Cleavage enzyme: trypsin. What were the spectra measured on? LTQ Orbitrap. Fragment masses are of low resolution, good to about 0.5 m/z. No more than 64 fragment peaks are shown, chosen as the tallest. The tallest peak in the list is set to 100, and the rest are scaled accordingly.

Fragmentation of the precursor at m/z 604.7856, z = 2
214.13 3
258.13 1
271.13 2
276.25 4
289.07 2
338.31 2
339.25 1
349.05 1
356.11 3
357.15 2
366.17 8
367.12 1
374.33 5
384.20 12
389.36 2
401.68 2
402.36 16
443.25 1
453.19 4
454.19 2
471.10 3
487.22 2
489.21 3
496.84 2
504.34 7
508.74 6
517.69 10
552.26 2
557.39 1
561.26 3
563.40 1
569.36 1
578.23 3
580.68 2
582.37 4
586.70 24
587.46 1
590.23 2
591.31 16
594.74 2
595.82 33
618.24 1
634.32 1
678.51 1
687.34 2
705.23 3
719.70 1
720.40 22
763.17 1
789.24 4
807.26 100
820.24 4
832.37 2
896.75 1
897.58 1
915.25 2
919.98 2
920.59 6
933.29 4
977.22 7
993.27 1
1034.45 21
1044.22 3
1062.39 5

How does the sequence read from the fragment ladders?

The precursor m/z of 604.7856 at charge 2+ translates to a neutral mass of 1207.557 Da.

y ions, from the C-terminus, starting at water plus a proton (19.018):
y2 276.25: +257.23 = a gap consistent with A + W, or C(+57.02) + P, or E + K/Q, or R + T
y4 504.34: +228.09 = a gap consistent with D + L/I, or E + V, or M + P, or N + N
y5 591.31: +86.97 = S
y6 720.40: +129.09 = E
y7 807.26: +86.86 = S
y8 920.59: +113.33 = L/I
y(n) 1034.45: +113.86 = maybe N, or G + G
The last y ion falls 174.11 short of MH+, which corresponds to maybe S + S

Here is the b series, read from the N-terminus and starting from a proton (1.007):
b(n) 289.07: +288.06 = a gap consistent with C(+57.02) + K/Q
b(n) 402.36: +113.29 = L/I
b(n) 489.21: +86.85 = S
b(n) 705.23: +216.02 = a gap consistent with D + T, or E + S
b(n) 820.24: +115.01 = D
b(n) 933.29: +113.05 = L/I
b(n) 1062.39: +129.10 = E
Gap from the last b ion to MH+ - H2O: 128.16 = K/Q

Partial sequence: [174.11][113.86]LSESDLE(K/Q). Leu and Ile weigh the same, so both are written L.

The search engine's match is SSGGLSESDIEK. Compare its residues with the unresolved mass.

The gap of 174.11 is SS, calculated 174.064.
The gap of 113.86 is GG, calculated 114.043.
Its calculated mass is 1207.557 Da, and the precursor gives 1207.557.

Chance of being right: 99%
Fragment annotation: {"214.13": "b3-H2O+", "276.25": "y2+", "289.07": "b4+", "374.33": "a5+", "384.20": "b5-H2O+", "402.36": "b5+", "471.10": "b6-H2O+", "487.22": "y4-NH3+", "489.21": "b6+", "504.34": "y4+", "517.69": "y10++", "561.26": "y11++", "591.31": "y5+", "595.82": "parent-H2O++", "705.23": "b8+", "720.40": "y6+", "789.24": "y7-H2O+", "807.26": "y7+", "820.24": "b9+", "920.59": "y8+", "933.29": "b10+", "1034.45": "y10+", "1062.39": "b11+"}